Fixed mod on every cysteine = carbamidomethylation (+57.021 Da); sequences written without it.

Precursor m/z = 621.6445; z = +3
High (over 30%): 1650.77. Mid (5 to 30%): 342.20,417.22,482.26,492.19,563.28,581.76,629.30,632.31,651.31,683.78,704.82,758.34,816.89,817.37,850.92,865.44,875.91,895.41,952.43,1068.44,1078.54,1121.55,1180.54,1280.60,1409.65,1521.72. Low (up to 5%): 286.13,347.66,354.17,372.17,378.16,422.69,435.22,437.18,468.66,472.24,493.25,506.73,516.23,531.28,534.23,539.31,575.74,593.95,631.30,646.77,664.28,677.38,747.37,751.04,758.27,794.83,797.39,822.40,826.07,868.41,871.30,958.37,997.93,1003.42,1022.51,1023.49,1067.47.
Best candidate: LVELEVLDGHEPDGGQR [secure, 99%]
Theoretical neutral mass: 1861.9170 Da; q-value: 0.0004; Source protein: Acyl-coenzyme A thioesterase 2, mitochondrial (Acot2, Q9QYR9); Protein positions: 144-160; Stretches of unproven order: L1-V2, E5-V6, P12-D13, G14-R17
Fragment annotation: b3 342.20 | y4 417.22 | y10^2 534.23 | y11-H2O^2 581.76 | y6 629.30 | y12-H2O^2 631.30 | y13^2 704.82 | y7 758.34 | y15-H2O^2 816.89 | y15-NH3^2 817.37 | y8 895.41 | y9 952.43 | y10 1067.47 | y11 1180.54 | y14 1521.72 | y15 1650.77

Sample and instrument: The analysed material came from Mus musculus. Recorded for this sample: material: sperm from caudal epididymis; time: 8 weeks old; multiplexed genotypes: Tmem232 knockout and wild type. Enzymatic digestion was performed using trypsin. Spectrometer: timsTOF Pro. Note that fragments of known charge are reported as if singly charged.